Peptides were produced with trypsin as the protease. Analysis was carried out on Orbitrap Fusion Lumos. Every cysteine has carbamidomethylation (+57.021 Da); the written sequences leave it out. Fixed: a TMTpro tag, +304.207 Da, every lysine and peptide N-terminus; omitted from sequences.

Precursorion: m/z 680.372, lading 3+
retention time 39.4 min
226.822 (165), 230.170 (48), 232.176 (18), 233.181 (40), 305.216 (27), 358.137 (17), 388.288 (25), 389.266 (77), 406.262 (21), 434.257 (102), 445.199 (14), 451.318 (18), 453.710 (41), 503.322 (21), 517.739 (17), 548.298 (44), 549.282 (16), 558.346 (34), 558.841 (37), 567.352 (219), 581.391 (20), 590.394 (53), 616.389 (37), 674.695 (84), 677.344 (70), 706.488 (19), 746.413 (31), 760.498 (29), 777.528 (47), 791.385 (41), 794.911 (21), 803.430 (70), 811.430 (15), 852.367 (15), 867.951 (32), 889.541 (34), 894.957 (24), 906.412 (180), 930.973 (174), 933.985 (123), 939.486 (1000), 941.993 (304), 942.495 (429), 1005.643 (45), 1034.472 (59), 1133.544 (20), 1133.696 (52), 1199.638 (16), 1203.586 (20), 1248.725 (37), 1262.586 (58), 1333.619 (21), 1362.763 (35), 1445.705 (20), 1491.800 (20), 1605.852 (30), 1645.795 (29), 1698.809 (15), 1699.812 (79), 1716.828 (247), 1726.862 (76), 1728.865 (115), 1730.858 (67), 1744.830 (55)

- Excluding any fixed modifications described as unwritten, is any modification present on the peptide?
  No, none to report.

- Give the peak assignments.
  706.488 [y3+], 777.528 [y4+], 389.266 [y4++], 1005.643 [y6+], 503.322 [y6++], 1133.696 [y7+], 567.352 [y7++], 1248.725 [y8+], 1362.763 [y9+], 1491.800 [y10+], 746.413 [y10++], 1605.852 [y11+], 803.430 [y11++], 434.257 [b1+], 548.298 [b2+], 677.344 [b3+], 791.385 [b4+], 906.412 [b5+], 1034.472 [b6+], 1133.544 [b7+], 1262.586 [b8+], 1333.619 [b9+], 590.394 [y2-NH3+], 760.498 [y4-NH3+], 889.541 [y5-NH3+], 558.346 [y7-H2O++], 558.841 [y7-NH3++], 794.911 [y11-NH3++], 406.262 [a1+], 674.695 [precursor-NH3+++], 358.137 [NEN internal], 305.216 [cleaved tag]

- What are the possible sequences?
  ENENDQVEAVKR
Probability correct: 99%

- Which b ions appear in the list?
  b1, b2, b3, b4, b5, b6, b7, b8 and b9.

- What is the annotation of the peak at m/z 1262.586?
  m/z 1262.586 is labelled b8+, which refers to the first 8 residues (ENENDQVE), charge 1+.